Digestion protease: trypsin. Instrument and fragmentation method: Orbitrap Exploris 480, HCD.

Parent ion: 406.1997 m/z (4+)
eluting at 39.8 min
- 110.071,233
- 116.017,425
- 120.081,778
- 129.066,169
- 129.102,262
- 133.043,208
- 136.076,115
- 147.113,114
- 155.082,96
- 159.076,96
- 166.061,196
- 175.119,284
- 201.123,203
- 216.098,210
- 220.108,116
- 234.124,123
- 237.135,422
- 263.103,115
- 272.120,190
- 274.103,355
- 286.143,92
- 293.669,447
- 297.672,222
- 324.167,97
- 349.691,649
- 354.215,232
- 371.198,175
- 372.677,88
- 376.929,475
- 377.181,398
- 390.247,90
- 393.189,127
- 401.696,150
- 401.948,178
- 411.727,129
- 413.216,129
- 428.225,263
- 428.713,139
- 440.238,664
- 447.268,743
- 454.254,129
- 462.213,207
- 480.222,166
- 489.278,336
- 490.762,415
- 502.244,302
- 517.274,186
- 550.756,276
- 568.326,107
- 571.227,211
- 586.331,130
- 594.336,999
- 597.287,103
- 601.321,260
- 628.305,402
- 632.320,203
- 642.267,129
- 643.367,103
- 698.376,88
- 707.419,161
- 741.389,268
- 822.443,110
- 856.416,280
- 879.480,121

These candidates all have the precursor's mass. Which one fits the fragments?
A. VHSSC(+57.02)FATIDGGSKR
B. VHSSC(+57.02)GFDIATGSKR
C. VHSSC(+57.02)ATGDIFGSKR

Choice C (VHSSC(+57.02)ATGDIFGSKR).

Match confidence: high
Assigned peaks: y5 (594.336); imm. F (120.081); y4 (447.268); y8++ (440.238); b2 (237.135); y9++ (490.762); int. TGD (274.103); y1 (175.119); imm. H (110.071); y6++ (354.215); y5++ (297.672); b5 (571.227); imm. C(cam) (133.043); y10-H2O++ (517.274); prec-H2O++++ isotope (401.948); y6 (707.419); prec-H2O++++ (401.696); y7++ (411.727); b6 (642.267); b4-H2O (393.189); y7 (822.443); y11-H2O++ (597.287); b3 (324.167); int. TG (159.076); y3 (390.247)
Probably co-isolated: TNFDLSQHEK [z=3] - y1 (147.113); b2 (216.098); y3 (413.216); y5 (628.305); y6 (741.389); y7 (856.416)